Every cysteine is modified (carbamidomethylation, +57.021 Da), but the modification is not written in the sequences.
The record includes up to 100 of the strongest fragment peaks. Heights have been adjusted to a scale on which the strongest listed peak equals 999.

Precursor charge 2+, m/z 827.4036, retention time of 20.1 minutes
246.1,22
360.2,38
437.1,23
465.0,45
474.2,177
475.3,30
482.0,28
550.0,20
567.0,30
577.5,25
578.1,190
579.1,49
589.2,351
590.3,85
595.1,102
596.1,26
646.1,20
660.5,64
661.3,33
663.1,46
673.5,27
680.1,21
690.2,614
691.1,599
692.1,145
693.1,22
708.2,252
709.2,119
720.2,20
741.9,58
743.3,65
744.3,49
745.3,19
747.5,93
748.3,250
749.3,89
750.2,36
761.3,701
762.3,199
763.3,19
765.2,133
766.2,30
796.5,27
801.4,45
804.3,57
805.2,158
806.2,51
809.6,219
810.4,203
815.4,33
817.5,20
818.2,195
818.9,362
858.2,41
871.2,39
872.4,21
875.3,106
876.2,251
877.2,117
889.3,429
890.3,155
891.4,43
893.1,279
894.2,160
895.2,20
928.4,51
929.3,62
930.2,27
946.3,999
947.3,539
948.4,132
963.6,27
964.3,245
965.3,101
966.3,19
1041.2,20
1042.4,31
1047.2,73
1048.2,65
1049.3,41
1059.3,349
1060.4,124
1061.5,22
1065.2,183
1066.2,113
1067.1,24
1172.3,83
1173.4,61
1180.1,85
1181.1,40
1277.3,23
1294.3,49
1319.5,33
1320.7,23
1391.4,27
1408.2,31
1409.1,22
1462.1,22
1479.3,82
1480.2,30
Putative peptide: GNYFLLGGAATDNNAR
Conf.: 0.99
Competing matches: none close
Formula: C71H108N22O24
Matched intensity: 69%
Backbone bonds with an ion: 12 of 15
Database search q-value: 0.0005
Protein match: D-xylose-binding periplasmic protein (xylF, A0A1C0XEN6)
Residues: 150-165
Precursor neutral mass: 1652.793 Da
Order taken from the database: G1-N2, G8-A9, A15-R16
Explained peaks:
* 246.1 = y2
* 360.2 = y3
* 474.2 = y4
* 589.2 = y5
* 690.2 = y6
* 761.3 = y7
* 889.3 = y9
* 946.3 = y10
* 1059.3 = y11
* 1172.3 = y12
* 1319.5 = y13
* 741.9 = y14²⁺
* 595.1 = b5
* 708.2 = b6
* 765.2 = b7
* 964.3 = b10
* 1065.2 = b11
* 743.3 = y7-H2O
* 871.2 = y9-H2O
* 928.4 = y10-H2O
* 929.3 = y10-NH3
* 1042.4 = y11-NH3
* 578.1 = b5-NH3
* 748.3 = b7-NH3
* 804.3 = b8-H2O
* 805.2 = b8-NH3
* 875.3 = b9-H2O
* 876.2 = b9-NH3
* 1391.4 = b14-NH3
* 567.0 = a5
* 680.1 = a6
* 818.2 = parent-H2O²⁺
* 475.3 = y4 isotope
* 579.1 = b5-NH3 isotope
* 590.3 = y5 isotope
* 596.1 = b5 isotope
* 709.2 = b6 isotope
* 749.3 = b7-NH3 isotope
* 762.3 = y7 isotope
* 766.2 = b7 isotope
* 806.2 = b8-NH3 isotope
* 877.2 = b9-NH3 isotope
* 890.3 = y9 isotope
* 930.2 = y10-NH3 isotope
* 947.3 = y10 isotope
* 965.3 = b10 isotope
* 1060.4 = y11 isotope
* 1066.2 = b11 isotope
* 1173.4 = y12 isotope

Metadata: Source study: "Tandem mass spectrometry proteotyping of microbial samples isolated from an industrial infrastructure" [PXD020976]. Digestion protease: trypsin. MS/MS acquired on LTQ Orbitrap. Fragment m/z values are accurate only to about 0.5.